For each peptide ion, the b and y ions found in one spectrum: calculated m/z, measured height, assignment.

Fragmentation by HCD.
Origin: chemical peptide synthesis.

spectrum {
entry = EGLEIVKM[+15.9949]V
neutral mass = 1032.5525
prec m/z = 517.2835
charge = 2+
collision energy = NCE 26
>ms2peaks
118.09 / 8 = y(1)
187.07 / 30 = b(2)
265.12 / 41 = y(2)
300.16 / 22 = b(3)
303.19 / 2 = y(5) 2+
367.71 / 2 = y(6) 2+
393.22 / 87 = y(3)
424.25 / 8 = y(7) 2+
429.20 / 21 = b(4)
458.74 / 3 = b(8) 2+
492.29 / 100 = y(4)
542.28 / 11 = b(5)
605.37 / 76 = y(5)
641.35 / 9 = b(6)
734.41 / 56 = y(6)
769.45 / 7 = b(7)
847.50 / 6 = y(7)
904.52 / 6 = y(8)
916.48 / 7 = b(8)
}

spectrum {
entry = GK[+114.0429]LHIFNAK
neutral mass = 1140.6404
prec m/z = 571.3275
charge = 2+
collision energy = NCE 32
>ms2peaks
147.11 / 78 = y(1)
218.15 / 42 = y(2)
300.17 / 42 = b(2)
332.19 / 38 = y(3)
413.25 / 28 = b(3)
421.75 / 13 = y(7) 2+
462.76 / 18 = b(7) 2+
479.26 / 90 = y(4)
542.82 / 72 = y(8) 2+
550.31 / 38 = b(4)
592.35 / 75 = y(5)
663.39 / 31 = b(5)
729.40 / 100 = y(6)
810.46 / 34 = b(6)
842.49 / 87 = y(7)
924.51 / 34 = b(7)
995.54 / 41 = b(8)
}

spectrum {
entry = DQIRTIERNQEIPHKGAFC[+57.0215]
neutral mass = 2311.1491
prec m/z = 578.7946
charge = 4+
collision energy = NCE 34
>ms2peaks
179.05 / 100 = y(1)
244.09 / 11 = b(2)
326.12 / 5 = y(2)
360.17 / 2 = y(6) 2+
408.69 / 7 = y(7) 2+
461.90 / 2 = b(11) 3+
506.78 / 3 = b(8) 2+
563.80 / 3 = b(9) 2+
582.27 / 6 = y(5)
614.33 / 5 = b(5)
620.33 / 7 = b(15) 3+
627.83 / 12 = b(10) 2+
639.34 / 14 = b(16) 3+
663.02 / 7 = b(17) 3+
692.35 / 43 = b(11) 2+
712.04 / 4 = b(18) 3+
719.33 / 4 = y(6)
748.89 / 13 = b(12) 2+
797.42 / 2 = b(13) 2+
816.38 / 5 = y(7)
856.45 / 1 = b(7)
865.95 / 11 = b(14) 2+
}

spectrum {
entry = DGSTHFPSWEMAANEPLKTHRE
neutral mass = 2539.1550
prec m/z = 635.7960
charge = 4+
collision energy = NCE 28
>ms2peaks
148.06 / 11 = y(1)
173.06 / 2 = b(2)
260.09 / 2 = b(3)
304.16 / 2 = y(2)
422.56 / 2 = y(11) 3+
440.75 / 8 = y(7) 2+
466.24 / 7 = y(12) 3+
498.19 / 5 = b(5)
505.27 / 2 = y(8) 2+
508.22 / 8 = b(9) 2+
542.27 / 6 = y(4)
562.30 / 15 = y(9) 2+
571.28 / 3 = y(14) 3+
572.74 / 12 = b(10) 2+
597.81 / 44 = y(10) 2+
633.33 / 83 = y(11) 2+
645.26 / 16 = b(6)
670.36 / 4 = y(5)
698.85 / 100 = y(12) 2+
727.35 / 2 = y(18) 3+
742.32 / 3 = b(7)
763.38 / 44 = y(13) 2+
829.35 / 20 = b(8)
856.41 / 6 = y(14) 2+
880.50 / 10 = y(7)
948.46 / 2 = y(16) 2+
1009.54 / 2 = y(8)
1015.43 / 16 = b(9)
1144.47 / 13 = b(10)
}